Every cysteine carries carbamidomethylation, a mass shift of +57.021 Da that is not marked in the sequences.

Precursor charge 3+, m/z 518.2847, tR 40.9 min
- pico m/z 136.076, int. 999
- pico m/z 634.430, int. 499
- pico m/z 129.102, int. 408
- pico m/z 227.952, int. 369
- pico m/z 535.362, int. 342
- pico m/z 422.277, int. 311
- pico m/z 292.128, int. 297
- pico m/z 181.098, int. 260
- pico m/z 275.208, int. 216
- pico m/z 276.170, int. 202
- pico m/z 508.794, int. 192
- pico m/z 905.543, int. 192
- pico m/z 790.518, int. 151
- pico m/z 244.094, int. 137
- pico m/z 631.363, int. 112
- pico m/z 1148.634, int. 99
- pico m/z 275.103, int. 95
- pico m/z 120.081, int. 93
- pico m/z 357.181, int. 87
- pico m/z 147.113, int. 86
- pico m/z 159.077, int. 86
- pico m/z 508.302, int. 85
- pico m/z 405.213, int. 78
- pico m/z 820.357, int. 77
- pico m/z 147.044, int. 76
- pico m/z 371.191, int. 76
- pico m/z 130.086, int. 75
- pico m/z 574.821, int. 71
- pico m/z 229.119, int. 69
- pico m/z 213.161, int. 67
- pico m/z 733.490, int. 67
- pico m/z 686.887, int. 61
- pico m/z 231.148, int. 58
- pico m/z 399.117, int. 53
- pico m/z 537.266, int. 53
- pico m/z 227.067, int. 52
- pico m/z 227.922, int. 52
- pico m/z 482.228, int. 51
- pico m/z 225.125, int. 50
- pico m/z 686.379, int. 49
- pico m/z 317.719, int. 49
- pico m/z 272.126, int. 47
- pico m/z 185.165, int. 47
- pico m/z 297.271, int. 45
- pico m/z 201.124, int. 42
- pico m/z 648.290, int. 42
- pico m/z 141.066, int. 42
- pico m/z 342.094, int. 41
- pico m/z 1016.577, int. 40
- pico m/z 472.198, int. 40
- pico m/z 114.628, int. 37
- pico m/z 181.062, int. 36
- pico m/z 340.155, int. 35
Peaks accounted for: y1 147.113 | y2 275.208 | y3 422.277 | y4 535.362 | y5 634.430 | y5^2 317.719 | y6 733.490 | y7 790.518 | y8 905.543 | y10 1148.634 | y10^2 574.821 | y11^2 631.363 | b2 292.128 | b3 405.213 | b7 820.357 | y1-H2O 129.102 | y1-NH3 130.086 | y9-NH3 1016.577 | y9-H2O^2 508.302 | y9-NH3^2 508.794 | y12-H2O^2 686.379 | y12-NH3^2 686.887 | b2-NH3 275.103 | internal VL-CO 185.165 | internal LD-CO 201.124 | internal VL 213.161 | internal LD 229.119 | internal DQ 244.094 | internal DGV 272.126 | internal FK 276.170 | internal DGVV 371.191 | F immonium 120.081 | Y immonium 136.076
Rank 1: YQLDQDGVVLFKK
Posterior probability: 0.99
Modifications: none; Molecular formula: C72H113N17O21; Mass error: +1.7 ppm; Explained intensity: 78%; Bonds covered: 10 of 12; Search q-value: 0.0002; Observed mass: 1551.832 Da; Stretches of unproven order: Y1-Q2, D4-Q5

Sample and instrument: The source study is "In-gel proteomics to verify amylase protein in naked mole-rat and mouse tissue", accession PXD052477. Species in the dataset: Mus musculus and Heterocephalus glaber. Conditions of this sample: extract: in-gel tryptic digest. Peptides were generated by digestion with trypsin. The instrument was Orbitrap Exploris 480, and the fragmentation method was HCD.